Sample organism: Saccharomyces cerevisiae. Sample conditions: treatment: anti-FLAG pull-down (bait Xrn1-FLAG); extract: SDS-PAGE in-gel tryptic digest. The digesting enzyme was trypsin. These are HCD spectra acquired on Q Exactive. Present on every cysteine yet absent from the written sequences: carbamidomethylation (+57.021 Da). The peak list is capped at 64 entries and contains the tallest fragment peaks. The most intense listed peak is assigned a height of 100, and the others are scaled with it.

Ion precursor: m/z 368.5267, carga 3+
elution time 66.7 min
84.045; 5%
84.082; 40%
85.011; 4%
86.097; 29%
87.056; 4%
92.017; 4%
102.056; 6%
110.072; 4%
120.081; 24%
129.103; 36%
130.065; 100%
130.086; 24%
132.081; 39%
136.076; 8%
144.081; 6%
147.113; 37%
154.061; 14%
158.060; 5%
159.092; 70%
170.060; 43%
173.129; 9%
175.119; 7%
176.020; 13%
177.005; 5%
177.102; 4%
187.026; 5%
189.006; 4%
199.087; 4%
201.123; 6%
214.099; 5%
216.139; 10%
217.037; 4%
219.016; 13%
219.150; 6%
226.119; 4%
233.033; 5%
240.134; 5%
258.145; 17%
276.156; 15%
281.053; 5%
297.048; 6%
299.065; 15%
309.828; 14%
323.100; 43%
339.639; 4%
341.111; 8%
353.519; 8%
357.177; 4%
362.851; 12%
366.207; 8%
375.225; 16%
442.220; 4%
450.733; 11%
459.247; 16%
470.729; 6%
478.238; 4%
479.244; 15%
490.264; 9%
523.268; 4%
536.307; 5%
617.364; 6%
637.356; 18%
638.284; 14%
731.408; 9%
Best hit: WWNNKVEK
Conf.: 99%
Mods: none
Chemical formula: C52H74N14O13
Monoisotopic mass: 1102.5560 Da
Explained intensity: 37%
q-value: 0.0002
Protein match: Clustered mitochondria protein 1 (CLU1, Q03690)
Taxon: Saccharomyces cerevisiae
Peaks accounted for: {"147.113": "y1", "276.156": "y2", "375.225": "y3", "617.364": "y5", "731.408": "y6", "366.207": "y6++", "459.247": "y7++", "129.103": "y1-H2O", "130.086": "y1-NH3", "258.145": "y2-H2O", "450.733": "y7-NH3++", "362.851": "p-NH3+++", "84.045": "immonium E-H2O", "84.082": "immonium K-NH3", "87.056": "immonium N", "102.056": "immonium E", "159.092": "immonium W"}